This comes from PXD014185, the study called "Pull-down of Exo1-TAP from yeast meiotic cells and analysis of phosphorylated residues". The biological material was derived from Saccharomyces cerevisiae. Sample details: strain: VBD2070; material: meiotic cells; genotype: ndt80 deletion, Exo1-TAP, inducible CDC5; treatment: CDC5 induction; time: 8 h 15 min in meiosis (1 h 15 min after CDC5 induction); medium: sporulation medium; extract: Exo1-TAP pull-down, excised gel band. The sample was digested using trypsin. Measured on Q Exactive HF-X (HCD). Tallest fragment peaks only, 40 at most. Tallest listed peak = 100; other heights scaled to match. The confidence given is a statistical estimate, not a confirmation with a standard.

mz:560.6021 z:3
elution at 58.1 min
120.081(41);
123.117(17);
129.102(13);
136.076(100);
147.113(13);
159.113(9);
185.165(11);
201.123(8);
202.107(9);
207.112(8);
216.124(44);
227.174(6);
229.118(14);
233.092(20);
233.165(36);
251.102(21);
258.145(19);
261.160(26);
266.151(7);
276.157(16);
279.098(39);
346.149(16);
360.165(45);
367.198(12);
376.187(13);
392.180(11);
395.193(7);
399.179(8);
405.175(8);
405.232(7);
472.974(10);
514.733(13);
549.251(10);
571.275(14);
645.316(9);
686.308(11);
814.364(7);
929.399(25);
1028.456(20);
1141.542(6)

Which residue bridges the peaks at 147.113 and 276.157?
Difference 129.044, in line with glutamate (E) (residue mass 129.043).

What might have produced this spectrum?
YDLFIVDQHASDEK (99%)

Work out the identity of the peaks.
ion	m/z
y1	147.113
y2	276.157
y5	549.251
y6	686.308
y7	814.364
y8	929.399
y9	1028.456
y9++	514.733
y10	1141.542
y10++	571.275
b2	279.098
b3	392.180
b11++	645.316
y1-H2O	129.102
y2-H2O	258.145
y7-NH3++	399.179
a2	251.102
int(DL-CO)	201.123
int(DL)	229.118
int(LF-CO)	233.165
int(LF)	261.160
int(DLF)	376.187
immonium F	120.081
immonium Y	136.076

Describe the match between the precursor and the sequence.
Error in ppm: +0.4 (calculated m/z 560.6019).

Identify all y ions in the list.
y1, y2, y5, y6, y7, y8, y9 and y10.

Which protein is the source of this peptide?
DNA mismatch repair protein PMS1 (PMS1, P14242), residues 695 to 708.

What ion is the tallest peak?
The peak at m/z 136.076 is the ion immonium Y, which here means the immonium ion of tyrosine.